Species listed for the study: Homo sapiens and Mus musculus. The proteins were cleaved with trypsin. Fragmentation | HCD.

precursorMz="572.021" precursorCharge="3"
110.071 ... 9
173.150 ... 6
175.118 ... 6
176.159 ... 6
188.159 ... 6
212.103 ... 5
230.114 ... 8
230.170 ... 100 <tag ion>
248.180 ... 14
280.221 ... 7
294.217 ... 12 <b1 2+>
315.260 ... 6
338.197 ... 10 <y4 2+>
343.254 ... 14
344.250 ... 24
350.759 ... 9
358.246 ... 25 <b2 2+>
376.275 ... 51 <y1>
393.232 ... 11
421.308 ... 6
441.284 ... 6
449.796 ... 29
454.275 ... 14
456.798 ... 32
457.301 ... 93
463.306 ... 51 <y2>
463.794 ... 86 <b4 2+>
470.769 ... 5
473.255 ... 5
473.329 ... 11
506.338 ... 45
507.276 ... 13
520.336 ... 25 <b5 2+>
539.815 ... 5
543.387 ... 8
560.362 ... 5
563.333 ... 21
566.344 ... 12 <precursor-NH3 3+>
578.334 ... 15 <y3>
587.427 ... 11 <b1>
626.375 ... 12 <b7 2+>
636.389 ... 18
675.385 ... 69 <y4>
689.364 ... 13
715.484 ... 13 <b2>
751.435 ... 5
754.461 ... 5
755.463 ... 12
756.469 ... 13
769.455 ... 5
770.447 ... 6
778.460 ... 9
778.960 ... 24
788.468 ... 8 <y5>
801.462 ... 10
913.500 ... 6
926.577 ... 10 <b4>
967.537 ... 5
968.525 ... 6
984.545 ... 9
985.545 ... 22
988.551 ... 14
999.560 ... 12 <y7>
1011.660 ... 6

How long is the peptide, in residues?
It has 9 residues.

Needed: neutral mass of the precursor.
Computed: 1713.041 Da. Method: (m/z − 1.00728) × 3.

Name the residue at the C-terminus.
Lysine, i.e. K.

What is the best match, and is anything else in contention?
(tmt)-K(tmt)QPNLPDSK(tmt)
Reliability: firm, 99%